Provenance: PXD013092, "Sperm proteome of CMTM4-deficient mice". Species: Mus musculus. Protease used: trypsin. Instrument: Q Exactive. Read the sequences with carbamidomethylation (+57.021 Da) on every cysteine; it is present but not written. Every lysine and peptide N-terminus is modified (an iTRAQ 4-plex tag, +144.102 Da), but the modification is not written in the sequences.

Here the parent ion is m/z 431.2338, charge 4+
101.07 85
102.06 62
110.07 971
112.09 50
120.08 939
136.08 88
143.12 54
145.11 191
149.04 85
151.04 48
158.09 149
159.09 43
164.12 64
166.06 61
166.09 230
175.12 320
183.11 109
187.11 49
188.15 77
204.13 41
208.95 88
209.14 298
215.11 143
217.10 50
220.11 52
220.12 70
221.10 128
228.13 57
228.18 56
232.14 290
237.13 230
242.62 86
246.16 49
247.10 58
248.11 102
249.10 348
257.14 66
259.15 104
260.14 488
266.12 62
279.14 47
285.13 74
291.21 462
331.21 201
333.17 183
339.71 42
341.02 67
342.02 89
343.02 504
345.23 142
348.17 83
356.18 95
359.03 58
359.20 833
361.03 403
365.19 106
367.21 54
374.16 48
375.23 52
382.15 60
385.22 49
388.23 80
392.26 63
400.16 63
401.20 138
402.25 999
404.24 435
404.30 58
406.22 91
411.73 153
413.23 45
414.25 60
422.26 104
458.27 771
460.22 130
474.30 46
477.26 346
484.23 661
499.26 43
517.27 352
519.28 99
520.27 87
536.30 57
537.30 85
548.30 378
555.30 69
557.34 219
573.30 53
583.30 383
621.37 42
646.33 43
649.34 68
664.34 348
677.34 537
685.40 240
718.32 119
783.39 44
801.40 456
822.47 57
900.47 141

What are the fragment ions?
175.12 = y1, 232.14 = y2, 345.23 = y3, 402.25 = y4, 517.27 = y5, 664.34 = y6, 801.40 = y7, 401.20 = y7++, 900.47 = y8, 583.30 = y10++, 260.14 = b1, 359.20 = b2, 458.27 = b3, 557.34 = b4, 685.40 = b5, 822.47 = b6, 411.73 = b6++, 158.09 = y1-NH3, 215.11 = y2-NH3, 385.22 = y4-NH3, 499.26 = y5-H2O, 646.33 = y6-H2O, 783.39 = y7-H2O, 331.21 = a2, 209.14 = int(HV-CO), 228.13 = int(VQ), 237.13 = int(HV), 257.14 = int(HF-CO), 266.12 = int(QH), 285.13 = int(HF), 365.19 = int(VQH), 400.16 = int(HFD), 101.07 = imm(Q), 110.07 = imm(H), 112.09 = imm(R-NH3), 120.08 = imm(F), 145.11 = whole tag

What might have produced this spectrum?
DVVVQHVHFDGLGR
Chance of being right: 0.99

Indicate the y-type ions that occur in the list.
y1, y2, y3, y4, y5, y6, y7, y8 and y10.